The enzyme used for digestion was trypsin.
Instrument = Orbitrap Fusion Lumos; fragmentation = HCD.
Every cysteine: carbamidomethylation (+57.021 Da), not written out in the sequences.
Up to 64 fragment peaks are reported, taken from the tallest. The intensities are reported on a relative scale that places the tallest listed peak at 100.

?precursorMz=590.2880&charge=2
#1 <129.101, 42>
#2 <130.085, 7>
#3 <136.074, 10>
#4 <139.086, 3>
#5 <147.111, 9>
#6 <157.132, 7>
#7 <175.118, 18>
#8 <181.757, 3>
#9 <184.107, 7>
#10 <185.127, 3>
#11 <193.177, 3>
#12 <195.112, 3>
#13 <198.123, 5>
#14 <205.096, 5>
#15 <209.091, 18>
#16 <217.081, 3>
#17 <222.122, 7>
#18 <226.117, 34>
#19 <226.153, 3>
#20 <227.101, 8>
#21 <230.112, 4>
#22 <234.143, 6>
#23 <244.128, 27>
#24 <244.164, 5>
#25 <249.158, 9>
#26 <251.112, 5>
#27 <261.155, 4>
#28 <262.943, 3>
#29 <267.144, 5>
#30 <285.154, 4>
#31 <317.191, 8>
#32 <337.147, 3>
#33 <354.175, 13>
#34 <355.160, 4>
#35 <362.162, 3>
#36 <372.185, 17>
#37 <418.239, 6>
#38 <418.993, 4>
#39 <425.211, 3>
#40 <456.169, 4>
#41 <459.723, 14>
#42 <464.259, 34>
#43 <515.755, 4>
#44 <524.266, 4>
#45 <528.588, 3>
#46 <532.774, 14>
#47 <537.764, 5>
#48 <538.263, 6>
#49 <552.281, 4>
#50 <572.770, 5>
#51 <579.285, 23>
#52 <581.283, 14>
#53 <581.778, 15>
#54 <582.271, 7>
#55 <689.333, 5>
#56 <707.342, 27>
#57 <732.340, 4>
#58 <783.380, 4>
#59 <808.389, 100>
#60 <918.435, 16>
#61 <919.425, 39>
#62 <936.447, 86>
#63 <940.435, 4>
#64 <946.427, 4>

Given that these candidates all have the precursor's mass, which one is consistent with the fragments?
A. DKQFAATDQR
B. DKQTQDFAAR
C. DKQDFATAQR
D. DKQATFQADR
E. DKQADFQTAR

(B)

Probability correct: 0.99
Ions assigned:
175.12 → y1
317.19 → y3
464.26 → y4
579.29 → y5
707.34 → y6
354.18 → y6^2+
808.39 → y7
936.45 → y8
532.77 → y9^2+
244.13 → b2
372.19 → b3
689.33 → y6-H2O
918.44 → y8-H2O
919.43 → y8-NH3
459.72 → y8-H2O^2+
524.27 → y9-NH3^2+
226.12 → b2-H2O
227.10 → b2-NH3
355.16 → b3-NH3
581.28 → precursor-H2O^2+
581.78 → precursor-NH3^2+
230.11 → int. QT